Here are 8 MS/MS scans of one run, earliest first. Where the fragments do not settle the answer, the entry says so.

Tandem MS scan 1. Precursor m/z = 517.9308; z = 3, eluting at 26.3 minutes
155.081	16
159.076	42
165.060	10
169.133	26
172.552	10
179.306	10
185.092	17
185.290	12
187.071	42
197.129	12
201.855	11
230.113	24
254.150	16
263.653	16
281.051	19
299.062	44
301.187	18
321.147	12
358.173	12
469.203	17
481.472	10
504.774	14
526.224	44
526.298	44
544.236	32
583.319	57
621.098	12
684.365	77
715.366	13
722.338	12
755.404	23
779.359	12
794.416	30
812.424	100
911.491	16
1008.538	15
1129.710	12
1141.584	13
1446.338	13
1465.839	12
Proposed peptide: GETGAAGPVGATGPQGPK
Probability correct: 99%
Explained peaks: 155.08 = internal GP, 159.08 = a(2), 169.13 = internal PV-CO, 187.07 = b(2), 197.13 = internal PV, 230.11 = internal TGA, 254.15 = internal GPV, 263.65 = y(5)^2, 301.19 = y(3), 469.20 = b(6)-H2O, 504.77 = y(11)^2, 526.22 = b(7)-H2O, 526.30 = y(5), 544.24 = b(7), 583.32 = y(6), 684.37 = y(7), 755.40 = y(8), 794.42 = y(9)-H2O, 812.42 = y(9), 911.49 = y(10), 1008.54 = y(11)

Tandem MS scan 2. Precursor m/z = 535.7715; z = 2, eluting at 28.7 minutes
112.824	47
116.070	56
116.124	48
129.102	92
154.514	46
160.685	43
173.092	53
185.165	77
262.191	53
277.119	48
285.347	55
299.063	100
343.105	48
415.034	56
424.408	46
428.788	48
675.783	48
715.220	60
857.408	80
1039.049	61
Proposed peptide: none found

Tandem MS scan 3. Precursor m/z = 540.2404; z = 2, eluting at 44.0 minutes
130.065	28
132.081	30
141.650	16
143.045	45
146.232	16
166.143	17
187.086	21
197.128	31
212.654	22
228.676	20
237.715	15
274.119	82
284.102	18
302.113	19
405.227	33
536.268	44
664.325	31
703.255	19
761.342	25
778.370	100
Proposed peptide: DWNQMMVR
Probability correct: 99%
Explained peaks: 274.12 = a(2), 284.10 = b(2)-H2O, 302.11 = b(2), 405.23 = y(3), 536.27 = y(4), 664.33 = y(5), 761.34 = y(6)-NH3, 778.37 = y(6)

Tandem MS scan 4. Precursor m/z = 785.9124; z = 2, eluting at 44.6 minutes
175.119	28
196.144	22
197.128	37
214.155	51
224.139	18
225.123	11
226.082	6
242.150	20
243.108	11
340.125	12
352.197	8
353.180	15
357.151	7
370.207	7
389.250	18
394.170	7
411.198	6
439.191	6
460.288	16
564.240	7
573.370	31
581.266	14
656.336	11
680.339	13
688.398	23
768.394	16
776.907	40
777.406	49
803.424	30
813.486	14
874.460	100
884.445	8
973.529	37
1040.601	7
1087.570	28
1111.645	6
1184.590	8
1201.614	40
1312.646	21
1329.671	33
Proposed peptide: QIQNNVADDLATIR
Probability correct: 99%
Explained peaks: 175.12 = y(1), 214.16 = a(2), 224.14 = b(2)-H2O, 225.12 = b(2)-NH3, 242.15 = b(2), 243.11 = internal QN, 352.20 = b(3)-H2O, 353.18 = b(3)-NH3, 357.15 = internal QNN, 370.21 = b(3), 389.25 = y(3), 460.29 = y(4), 573.37 = y(5), 581.27 = b(5)-NH3, 656.34 = y(12)-H2O^2, 680.34 = b(6)-NH3, 688.40 = y(6), 768.39 = b(7), 776.91 = precursor-H2O^2, 777.41 = precursor-H2O^2 iso1, 803.42 = y(7), 874.46 = y(8), 973.53 = y(9), 1087.57 = y(10), 1184.59 = y(11)-NH3, 1201.61 = y(11), 1312.65 = y(12)-NH3, 1329.67 = y(12)

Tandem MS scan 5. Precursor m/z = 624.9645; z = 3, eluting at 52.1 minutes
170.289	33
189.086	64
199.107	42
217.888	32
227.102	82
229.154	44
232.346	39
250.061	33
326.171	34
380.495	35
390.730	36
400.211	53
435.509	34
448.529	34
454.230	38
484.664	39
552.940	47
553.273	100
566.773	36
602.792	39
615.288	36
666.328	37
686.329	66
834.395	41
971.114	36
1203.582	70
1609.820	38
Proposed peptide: ESPEVQAGEFLAHMAEK
Probability correct: 90%
Explained peaks: 189.09 = a(2), 326.17 = internal PEV, 400.21 = y(7)^2, 454.23 = internal PEVQ, 552.94 = y(15)^3, 566.77 = y(10)^2, 615.29 = y(5), 666.33 = y(12)^2, 686.33 = y(6), 1203.58 = y(11)

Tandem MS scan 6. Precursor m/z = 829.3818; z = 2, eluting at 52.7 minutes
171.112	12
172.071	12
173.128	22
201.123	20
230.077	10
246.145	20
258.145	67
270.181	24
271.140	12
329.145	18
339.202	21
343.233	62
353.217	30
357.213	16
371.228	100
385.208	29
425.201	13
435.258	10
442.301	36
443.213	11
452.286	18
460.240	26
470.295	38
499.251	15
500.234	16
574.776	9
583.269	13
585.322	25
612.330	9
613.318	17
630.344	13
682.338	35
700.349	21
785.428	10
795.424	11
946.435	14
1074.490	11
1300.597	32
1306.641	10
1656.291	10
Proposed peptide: GNVSPEQFSDAFGFR
Probability correct: 65%
Explained peaks: 172.07 = b(2), 271.14 = b(3), 946.44 = b(9), 1074.49 = y(9), 1300.60 = y(11)

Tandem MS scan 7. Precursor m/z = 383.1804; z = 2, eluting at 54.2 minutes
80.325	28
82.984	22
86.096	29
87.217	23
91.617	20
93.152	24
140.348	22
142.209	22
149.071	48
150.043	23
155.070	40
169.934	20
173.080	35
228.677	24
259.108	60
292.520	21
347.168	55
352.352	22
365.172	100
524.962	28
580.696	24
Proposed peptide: unidentified

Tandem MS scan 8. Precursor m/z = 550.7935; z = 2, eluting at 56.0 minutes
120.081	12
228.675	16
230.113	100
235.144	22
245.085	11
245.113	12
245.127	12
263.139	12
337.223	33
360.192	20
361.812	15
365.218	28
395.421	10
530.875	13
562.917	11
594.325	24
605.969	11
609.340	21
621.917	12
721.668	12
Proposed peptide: unknown

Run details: Eight temperate bacteriophages isolated from clinical enterohemorrhagic E. coli isolates were characterized by genome sequencing, electron microscopy and receptor identification. Proteomics of CsCl-purified phage particles confirmed which predicted phage proteins are present in the virions. Each run is one purified phage. The sample: organism: Escherichia phage; strain: phi346; material: CsCl-purified phage particles; shiga toxin gene: stx2a present. Digestion was done with trypsin. For these measurements the instrument was Orbitrap Fusion Lumos and fragmentation was done by HCD.